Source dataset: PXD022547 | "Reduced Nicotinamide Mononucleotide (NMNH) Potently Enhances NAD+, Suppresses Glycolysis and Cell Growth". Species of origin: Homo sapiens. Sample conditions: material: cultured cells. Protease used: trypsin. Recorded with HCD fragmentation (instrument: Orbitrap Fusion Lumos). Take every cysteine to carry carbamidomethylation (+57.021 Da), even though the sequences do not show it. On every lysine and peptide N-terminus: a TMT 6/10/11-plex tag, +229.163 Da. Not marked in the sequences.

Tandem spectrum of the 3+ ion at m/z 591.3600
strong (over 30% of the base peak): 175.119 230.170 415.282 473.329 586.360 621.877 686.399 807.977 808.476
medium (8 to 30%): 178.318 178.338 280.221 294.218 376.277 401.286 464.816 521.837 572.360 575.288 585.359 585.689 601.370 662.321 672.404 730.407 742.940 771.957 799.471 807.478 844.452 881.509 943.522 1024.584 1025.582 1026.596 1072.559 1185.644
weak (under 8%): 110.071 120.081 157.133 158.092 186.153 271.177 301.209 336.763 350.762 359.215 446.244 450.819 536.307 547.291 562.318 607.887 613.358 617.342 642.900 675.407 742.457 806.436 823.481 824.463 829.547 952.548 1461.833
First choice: KLEVNEAELLR
Confidence: 99%
Theoretical neutral mass: 1771.0609 Da
Explained intensity: 53%
Cleavages seen: 10 of 10
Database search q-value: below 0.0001
Protein match: Caveolae-associated protein 1 (CAVIN1, Q6NZI2)
Order not fixed by the main ion series: none
Fragment assignments:
| m/z | ion |
|---|---|
| 175.119 | y1 |
| 401.286 | y3 |
| 601.370 | y5 |
| 730.407 | y6 |
| 844.452 | y7 |
| 943.522 | y8 |
| 1072.559 | y9 |
| 1185.644 | y10 |
| 294.218 | b1^2 |
| 350.762 | b2^2 |
| 829.547 | b3 |
| 415.282 | b3^2 |
| 464.816 | b4^2 |
| 521.837 | b5^2 |
| 586.360 | b6^2 |
| 621.877 | b7^2 |
| 686.399 | b8^2 |
| 742.940 | b9^2 |
| 158.092 | y1-NH3 |
| 271.177 | y2-NH3 |
| 613.358 | b7-NH3^2 |
| 585.359 | precursor-H2O^3 |
| 585.689 | precursor-NH3^3 |
| 230.170 | whole tag |